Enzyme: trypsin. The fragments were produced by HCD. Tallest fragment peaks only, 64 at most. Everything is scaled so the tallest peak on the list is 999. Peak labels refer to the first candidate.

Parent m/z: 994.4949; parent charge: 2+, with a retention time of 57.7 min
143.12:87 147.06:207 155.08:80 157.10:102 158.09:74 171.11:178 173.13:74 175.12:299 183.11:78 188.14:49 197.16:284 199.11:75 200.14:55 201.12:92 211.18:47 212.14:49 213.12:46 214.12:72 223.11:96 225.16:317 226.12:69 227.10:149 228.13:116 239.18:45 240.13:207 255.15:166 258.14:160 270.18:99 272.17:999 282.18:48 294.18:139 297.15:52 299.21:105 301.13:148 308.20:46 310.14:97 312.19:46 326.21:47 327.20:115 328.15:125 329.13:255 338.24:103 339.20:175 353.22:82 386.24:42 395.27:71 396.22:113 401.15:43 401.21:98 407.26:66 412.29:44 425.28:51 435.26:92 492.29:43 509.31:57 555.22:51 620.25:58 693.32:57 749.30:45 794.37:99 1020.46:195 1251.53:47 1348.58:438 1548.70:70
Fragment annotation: b2 157.10 | y1-NH3 158.09 | y1 175.12 | internal-GLS-H2O 240.13 | y2-NH3 255.15 | internal-GLS 258.14 | b3 270.18 | y2 272.17 | a4 299.21 | internal-PET-H2O 310.14 | b4 327.20 | internal-PET 328.15 | internal-PGC[+71.0371] 329.13 | internal-C[+71.0371]PE 401.15 | y3 401.21 | b6-H2O 509.31 | internal-PGC[+71.0371]PE 555.22 | internal-PETYE 620.25 | y5 693.32 | internal-PETYEE 749.30 | y6 794.37 | y8 1020.46 | y10 1251.53 | y11 1348.58 | y13 1548.70
Top hit: GVLGLSLPGC[+71.0371]PETYEEPR (likely, 75%)